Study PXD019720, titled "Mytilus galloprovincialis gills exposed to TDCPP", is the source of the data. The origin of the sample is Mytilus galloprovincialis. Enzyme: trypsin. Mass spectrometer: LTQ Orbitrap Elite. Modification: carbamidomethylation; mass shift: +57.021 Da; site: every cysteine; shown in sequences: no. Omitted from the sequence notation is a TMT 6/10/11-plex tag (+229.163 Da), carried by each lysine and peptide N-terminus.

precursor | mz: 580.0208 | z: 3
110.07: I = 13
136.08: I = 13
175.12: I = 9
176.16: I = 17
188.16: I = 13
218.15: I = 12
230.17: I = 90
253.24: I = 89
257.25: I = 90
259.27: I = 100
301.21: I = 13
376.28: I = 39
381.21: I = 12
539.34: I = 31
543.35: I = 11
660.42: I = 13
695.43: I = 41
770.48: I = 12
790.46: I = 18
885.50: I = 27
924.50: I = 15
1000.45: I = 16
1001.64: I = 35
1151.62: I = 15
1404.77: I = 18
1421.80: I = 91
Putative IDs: {"KNLNDGVYK": "99%"}
PTMs: only the fixed ones
Calculated monoisotopic mass: 1737.0394 Da
Precursor error: +0.7 ppm
Explained intensity: 29%
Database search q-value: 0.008
Protein: Fibrinogen C-terminal domain-containing protein (MGAL_10B047115, A0A8B6EE26)
Residues: 352-360
Protein's organism: Mytilus galloprovincialis
Residues whose order the peaks leave open: N2-L3, N4-D5, G6-V7
Fragment ions:
110.07: I = 13 (n/a)
136.08: I = 13 (Y immonium)
175.12: I = 9 (n/a)
176.16: I = 17 (n/a)
188.16: I = 13 (n/a)
218.15: I = 12 (n/a)
230.17: I = 90 (cleaved tag)
253.24: I = 89 (n/a)
257.25: I = 90 (n/a)
259.27: I = 100 (n/a)
301.21: I = 13 (n/a)
376.28: I = 39 (y1)
381.21: I = 12 (n/a)
539.34: I = 31 (y2)
543.35: I = 11 (n/a)
660.42: I = 13 (n/a)
695.43: I = 41 (y4)
770.48: I = 12 (n/a)
790.46: I = 18 (n/a)
885.50: I = 27 (n/a)
924.50: I = 15 (y6)
1000.45: I = 16 (n/a)
1001.64: I = 35 (n/a)
1151.62: I = 15 (y8)
1404.77: I = 18 (n/a)
1421.80: I = 91 (n/a)